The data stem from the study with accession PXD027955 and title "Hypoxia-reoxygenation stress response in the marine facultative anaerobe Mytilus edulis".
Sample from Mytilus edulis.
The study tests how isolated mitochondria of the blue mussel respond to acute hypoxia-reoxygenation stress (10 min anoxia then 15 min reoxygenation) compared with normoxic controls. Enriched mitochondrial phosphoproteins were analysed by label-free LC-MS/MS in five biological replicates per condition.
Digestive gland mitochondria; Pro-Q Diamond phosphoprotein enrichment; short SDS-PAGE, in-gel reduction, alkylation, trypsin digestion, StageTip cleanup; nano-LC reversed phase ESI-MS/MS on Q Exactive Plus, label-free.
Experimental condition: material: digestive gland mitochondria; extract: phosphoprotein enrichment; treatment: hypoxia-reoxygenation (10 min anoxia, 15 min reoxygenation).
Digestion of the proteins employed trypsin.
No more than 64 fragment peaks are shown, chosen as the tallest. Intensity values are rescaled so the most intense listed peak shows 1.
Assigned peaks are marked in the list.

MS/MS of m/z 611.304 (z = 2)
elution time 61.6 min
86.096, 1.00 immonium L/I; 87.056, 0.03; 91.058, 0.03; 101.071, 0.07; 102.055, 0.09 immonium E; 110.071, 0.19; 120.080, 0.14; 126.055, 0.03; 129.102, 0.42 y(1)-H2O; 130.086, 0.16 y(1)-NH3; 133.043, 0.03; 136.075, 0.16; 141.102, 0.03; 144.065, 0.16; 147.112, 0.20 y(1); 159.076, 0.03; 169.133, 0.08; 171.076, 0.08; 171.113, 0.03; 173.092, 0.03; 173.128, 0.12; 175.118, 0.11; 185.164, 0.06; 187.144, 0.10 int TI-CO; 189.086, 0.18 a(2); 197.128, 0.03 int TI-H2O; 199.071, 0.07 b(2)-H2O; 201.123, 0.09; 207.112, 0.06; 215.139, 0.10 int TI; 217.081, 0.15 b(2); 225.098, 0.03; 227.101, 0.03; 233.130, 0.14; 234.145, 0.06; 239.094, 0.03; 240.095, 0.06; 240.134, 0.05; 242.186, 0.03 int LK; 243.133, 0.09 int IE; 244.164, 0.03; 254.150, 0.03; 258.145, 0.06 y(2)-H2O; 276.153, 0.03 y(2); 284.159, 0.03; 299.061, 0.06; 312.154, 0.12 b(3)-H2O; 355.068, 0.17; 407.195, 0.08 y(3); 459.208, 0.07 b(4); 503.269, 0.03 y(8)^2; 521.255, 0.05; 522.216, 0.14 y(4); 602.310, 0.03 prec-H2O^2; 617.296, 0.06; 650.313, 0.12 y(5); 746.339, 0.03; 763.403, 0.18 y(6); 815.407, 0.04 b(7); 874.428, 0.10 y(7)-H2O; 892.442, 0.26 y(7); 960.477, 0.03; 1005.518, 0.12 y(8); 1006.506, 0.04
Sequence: DTIELKDMEK
Confidence in the match: confident, 99%
PTMs: none | Formula: C51H88N12O20S | Explained intensity: 62% | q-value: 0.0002 | Measured neutral mass: 1220.593 Da | Stretches of unproven order: D1-T2